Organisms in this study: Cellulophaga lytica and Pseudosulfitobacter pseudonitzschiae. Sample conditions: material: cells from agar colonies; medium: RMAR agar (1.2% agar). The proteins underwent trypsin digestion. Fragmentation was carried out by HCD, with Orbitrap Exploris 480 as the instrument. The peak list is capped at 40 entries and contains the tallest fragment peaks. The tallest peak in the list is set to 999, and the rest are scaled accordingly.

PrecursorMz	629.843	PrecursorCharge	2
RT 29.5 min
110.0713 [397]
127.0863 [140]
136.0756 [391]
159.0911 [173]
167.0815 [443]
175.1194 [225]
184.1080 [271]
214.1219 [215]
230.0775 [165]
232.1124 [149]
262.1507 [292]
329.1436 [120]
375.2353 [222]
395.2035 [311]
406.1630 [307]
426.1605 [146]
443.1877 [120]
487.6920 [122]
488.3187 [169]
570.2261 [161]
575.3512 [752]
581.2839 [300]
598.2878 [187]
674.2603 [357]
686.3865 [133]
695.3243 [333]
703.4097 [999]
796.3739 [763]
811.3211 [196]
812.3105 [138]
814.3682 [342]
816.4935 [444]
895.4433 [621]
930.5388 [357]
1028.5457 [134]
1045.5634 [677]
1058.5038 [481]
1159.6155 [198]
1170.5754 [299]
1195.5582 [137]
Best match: VNDNLQSLISR (99%)
PTMs: none; Monoisotopic mass: 1257.6677 Da; Cleavages seen: 10 of 10; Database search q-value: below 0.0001; Source protein: Chemotaxis methyl-accepting receptor HlyB-like 4HB MCP domain-containing protein (Celly_0932, F0RDL5); Location: 81-91; Protein's organism: Cellulophaga lytica; Stretches of unproven order: none
Fragment matches:
175.1194,y1 +R
262.1507,y2 +S
375.2353,y3 +I
488.3187,y4 +L
575.3512,y5 +S
703.4097,y6 +Q
816.4935,y7 +L
930.5388,y8 +N
1045.5634,y9 +D
1159.6155,y10 +N
329.1436,b3 +VND
443.1877,b4 +N
686.3865,y6-NH3
1028.5457,y9-NH3
426.1605,b4-NH3
230.0775,int. ND
Apparently also in the isolation window: QMGPYDHYVTNWGYR, 3+, precursor 629.62. Ions: y3 395.2035, y4 581.2839, y5 695.3243, y6 796.3739, y7 895.4433, y8 1058.5038, y9 1195.5582